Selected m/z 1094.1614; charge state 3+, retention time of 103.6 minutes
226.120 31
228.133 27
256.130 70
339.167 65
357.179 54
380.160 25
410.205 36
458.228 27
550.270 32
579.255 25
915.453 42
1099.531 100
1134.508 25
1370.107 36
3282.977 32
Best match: [Acetyl]-AAATADPGAGNPQAGDSSGGDSGGGLPSPGEQELSR
Certainty: low
Precursor neutral mass: 3279.462 Da
Fragment ions:
y8: 915.453
y8++: 458.228
y10: 1099.531
y10++: 550.270
b3: 256.130
b4: 357.179
b4-H2O: 339.167
b5-H2O: 410.205
a3: 228.133
internal PQ: 226.120

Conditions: The sample was sourced from Mus musculus. The enzyme used for digestion was trypsin. Which instrument and fragmentation? Q Exactive Plus and HCD.